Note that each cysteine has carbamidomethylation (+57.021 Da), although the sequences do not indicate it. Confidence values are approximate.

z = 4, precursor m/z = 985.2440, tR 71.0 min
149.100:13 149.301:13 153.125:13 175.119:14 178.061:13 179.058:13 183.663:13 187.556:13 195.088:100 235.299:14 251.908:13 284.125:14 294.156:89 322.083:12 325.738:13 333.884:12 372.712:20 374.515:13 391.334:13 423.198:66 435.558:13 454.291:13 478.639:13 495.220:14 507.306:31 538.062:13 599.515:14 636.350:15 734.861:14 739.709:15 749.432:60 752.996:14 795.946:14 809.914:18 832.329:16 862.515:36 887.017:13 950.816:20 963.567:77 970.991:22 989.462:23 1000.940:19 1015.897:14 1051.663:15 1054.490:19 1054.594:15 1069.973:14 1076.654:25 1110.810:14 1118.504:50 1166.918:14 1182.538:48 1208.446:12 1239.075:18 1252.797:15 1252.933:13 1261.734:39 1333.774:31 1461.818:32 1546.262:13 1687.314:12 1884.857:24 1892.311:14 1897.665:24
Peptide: GHVEPGEDDLETALRETQEEAGIEAGQLTIIEGFKR [good, 90%]
Modified residues: none
Theoretical neutral mass: 3936.9341 Da
Precursor error: +3.2 ppm
Protein: Bis(5'-nucleosyl)-tetraphosphatase [asymmetrical] (NUDT2, P50583)
Protein positions: 43-78
Fragment assignments: y1 = 175.12, b2 = 195.09, internal EPG = 284.13, b3 = 294.16, b4 = 423.20, y4 = 507.31, y5 = 636.35, y6 = 749.43, y7 = 862.52, y8 = 963.57, y35^4 = 970.99, b18^2 = 989.46, y9 = 1076.65, b20^2 = 1118.50, b22^2 = 1182.54, b23^2 = 1239.08, y11 = 1261.73, y13 = 1461.82

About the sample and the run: The specimen is from Homo sapiens. Recorded for this sample: clinical group: histologically normal; time: fetal; material: ovary; extract: basic reversed-phase peptide fractionation; method: basic reversed-phase fractionation, LTQ Orbitrap Elite; fraction: 10. Protease for the digest: trypsin. Fragmentation: HCD.